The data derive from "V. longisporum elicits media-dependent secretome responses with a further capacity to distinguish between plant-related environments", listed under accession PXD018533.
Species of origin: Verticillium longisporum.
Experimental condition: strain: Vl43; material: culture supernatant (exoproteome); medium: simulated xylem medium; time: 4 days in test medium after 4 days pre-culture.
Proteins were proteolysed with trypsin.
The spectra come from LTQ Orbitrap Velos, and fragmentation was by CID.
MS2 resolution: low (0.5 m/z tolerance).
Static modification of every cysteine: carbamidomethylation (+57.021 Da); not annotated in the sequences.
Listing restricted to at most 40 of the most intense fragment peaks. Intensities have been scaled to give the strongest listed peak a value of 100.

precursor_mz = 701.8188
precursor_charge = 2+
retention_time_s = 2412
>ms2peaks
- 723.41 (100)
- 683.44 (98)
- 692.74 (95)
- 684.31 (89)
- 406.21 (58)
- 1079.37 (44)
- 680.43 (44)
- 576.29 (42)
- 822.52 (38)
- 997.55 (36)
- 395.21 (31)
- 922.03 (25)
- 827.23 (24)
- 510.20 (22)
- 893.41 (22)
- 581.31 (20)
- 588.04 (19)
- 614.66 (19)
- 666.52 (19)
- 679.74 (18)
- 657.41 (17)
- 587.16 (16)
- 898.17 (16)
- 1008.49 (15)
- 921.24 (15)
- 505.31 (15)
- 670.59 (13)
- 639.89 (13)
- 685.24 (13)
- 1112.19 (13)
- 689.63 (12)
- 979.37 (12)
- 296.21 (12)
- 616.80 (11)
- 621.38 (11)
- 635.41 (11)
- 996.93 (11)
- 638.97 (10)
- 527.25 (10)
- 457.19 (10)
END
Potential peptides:
- CYADAVFAVN[Deamidated]GSK: 0.95
Chemical formula: C61H91N15O21S
Calculated monoisotopic mass: 1401.6235 Da
Mass error: -0.3 ppm
Explained intensity: 56%
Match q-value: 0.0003
Neutral mass: 1401.623 Da
Order taken from the database: C1-Y2, N10-K13
Fragment annotation:
| m/z | ion |
|---|---|
| 723.41 | y(7) |
| 692.74 | prec-H2O²⁺ |
| 406.21 | y(4) |
| 1079.37 | y(11) |
| 680.43 | b(6) |
| 576.29 | y(6) |
| 822.52 | y(8) |
| 997.55 | b(9) |
| 395.21 | b(3) |
| 827.23 | b(7) |
| 510.20 | b(4) |
| 893.41 | y(9) |
| 581.31 | b(5) |
| 1008.49 | y(10) |
| 505.31 | y(5) |
| 979.37 | b(9)-H2O |
| 296.21 | a(2) |